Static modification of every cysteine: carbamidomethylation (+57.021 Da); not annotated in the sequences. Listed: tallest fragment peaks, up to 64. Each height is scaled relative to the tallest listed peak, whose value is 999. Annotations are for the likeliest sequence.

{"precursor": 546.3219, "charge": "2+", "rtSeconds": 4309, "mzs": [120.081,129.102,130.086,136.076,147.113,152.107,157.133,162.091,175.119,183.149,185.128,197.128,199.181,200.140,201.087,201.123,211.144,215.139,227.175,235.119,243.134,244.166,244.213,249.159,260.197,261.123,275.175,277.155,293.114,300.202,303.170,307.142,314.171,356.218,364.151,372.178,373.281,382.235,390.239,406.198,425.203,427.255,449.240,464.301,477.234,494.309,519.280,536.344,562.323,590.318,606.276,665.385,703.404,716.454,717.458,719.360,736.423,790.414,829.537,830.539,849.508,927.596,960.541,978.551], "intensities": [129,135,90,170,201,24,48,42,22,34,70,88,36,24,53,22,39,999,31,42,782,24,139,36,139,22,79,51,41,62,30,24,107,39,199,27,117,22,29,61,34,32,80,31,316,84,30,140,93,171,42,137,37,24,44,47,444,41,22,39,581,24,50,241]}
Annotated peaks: 129.102 = y1-H2O | 130.086 = y1-NH3 | 136.076 = imm(Y) | 147.113 = y1 | 157.133 = int. IA-CO | 185.128 = int. IA | 199.181 = int. LI-CO | 201.087 = int. AE | 215.139 = a2 | 227.175 = int. LI | 243.134 = b2 | 249.159 = int. YL-CO | 260.197 = y2 | 277.155 = int. YL | 293.114 = int. EY | 314.171 = int. EIA | 356.218 = b3 | 364.151 = int. AEY | 373.281 = y3 | 390.239 = int. YLI | 406.198 = int. EYL | 427.255 = b4 | 477.234 = int. IAEY | 519.280 = int. EYLI | 536.344 = y4 | 665.385 = y5 | 719.360 = b6 | 736.423 = y6 | 849.508 = y7 | 960.541 = y8-H2O | 978.551 = y8
Candidate peptides:
  LEIAEYLIK, 99%
Modified residues: none
Matched intensity: 77%
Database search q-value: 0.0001
Observed mass: 1090.629 Da

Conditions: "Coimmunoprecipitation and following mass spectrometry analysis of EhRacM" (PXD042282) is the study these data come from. Taxonomy: Entamoeba histolytica HM-1:IMSS. Sample details: strain: HM-1:IMSS; material: trophozoites; genotype: empty vector (pEhEx-HA mock); treatment: DSP crosslinking; medium: BIS medium; extract: anti-HA co-immunoprecipitation eluate. Protein digestion was performed with trypsin. Instrument = Orbitrap Fusion Lumos.